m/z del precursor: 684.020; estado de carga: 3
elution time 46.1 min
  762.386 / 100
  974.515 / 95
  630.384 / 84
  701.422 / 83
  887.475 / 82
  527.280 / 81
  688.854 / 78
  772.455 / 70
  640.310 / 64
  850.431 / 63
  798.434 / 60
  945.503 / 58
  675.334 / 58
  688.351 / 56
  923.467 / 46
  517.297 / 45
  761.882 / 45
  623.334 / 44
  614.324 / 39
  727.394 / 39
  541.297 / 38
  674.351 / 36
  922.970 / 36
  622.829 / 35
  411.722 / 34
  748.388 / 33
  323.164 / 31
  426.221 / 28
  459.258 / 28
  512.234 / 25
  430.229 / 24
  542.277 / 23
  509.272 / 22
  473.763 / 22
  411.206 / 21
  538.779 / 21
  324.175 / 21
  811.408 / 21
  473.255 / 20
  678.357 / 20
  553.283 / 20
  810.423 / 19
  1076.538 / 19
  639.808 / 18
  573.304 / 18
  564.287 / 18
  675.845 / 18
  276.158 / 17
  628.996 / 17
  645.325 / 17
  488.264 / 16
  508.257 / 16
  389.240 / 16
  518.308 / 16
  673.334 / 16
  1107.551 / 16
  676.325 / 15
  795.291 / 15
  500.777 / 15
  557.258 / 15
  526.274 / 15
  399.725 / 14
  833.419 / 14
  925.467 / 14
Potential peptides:
1) IKELNEAFMSDAALQIEK (0.99)
Formula: C90H148N22O30S
Bond coverage: 11 of 17
Protein match: Histone H1 (CE91St7_31590, A0A076J7J6)
Position in protein: 8-25
Neutral mass: 2049.038 Da
Residues whose order the peaks leave open: I1-E6, E17-K18
Identified fragments:
  762.386 / 100 none
  974.515 / 95 y9+
  630.384 / 84 y5+
  701.422 / 83 y6+
  887.475 / 82 y8+
  527.280 / 81 none
  688.854 / 78 none
  772.455 / 70 y7+
  640.310 / 64 none
  850.431 / 63 none
  798.434 / 60 b7+
  945.503 / 58 b8+
  675.334 / 58 b12++
  688.351 / 56 none
  923.467 / 46 none
  517.297 / 45 y4+
  761.882 / 45 none
  623.334 / 44 none
  614.324 / 39 none
  727.394 / 39 b6+
  541.297 / 38 none
  674.351 / 36 none
  922.970 / 36 none
  622.829 / 35 none
  411.722 / 34 none
  748.388 / 33 none
  323.164 / 31 none
  426.221 / 28 none
  459.258 / 28 none
  512.234 / 25 none
  430.229 / 24 none
  542.277 / 23 none
  509.272 / 22 none
  473.763 / 22 none
  411.206 / 21 none
  538.779 / 21 b9++
  324.175 / 21 none
  811.408 / 21 none
  473.255 / 20 b8++
  678.357 / 20 precursor-NH3+++
  553.283 / 20 y10++
  810.423 / 19 none
  1076.538 / 19 b9+
  639.808 / 18 b11++
  573.304 / 18 none
  564.287 / 18 none
  675.845 / 18 none
  276.158 / 17 y2+
  628.996 / 17 none
  645.325 / 17 none
  488.264 / 16 none
  508.257 / 16 none
  389.240 / 16 y3+
  518.308 / 16 none
  673.334 / 16 none
  1107.551 / 16 none
  676.325 / 15 none
  795.291 / 15 none
  500.777 / 15 none
  557.258 / 15 none
  526.274 / 15 none
  399.725 / 14 b7++
  833.419 / 14 none
  925.467 / 14 none

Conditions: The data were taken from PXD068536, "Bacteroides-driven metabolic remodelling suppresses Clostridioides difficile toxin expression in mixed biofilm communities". The material is from Phocaeicola dorei CL02T00C15. The sample: strain: CL02T00C15; medium: SAB+ broth. Digestion protease: trypsin. Acquired on timsTOF Pro.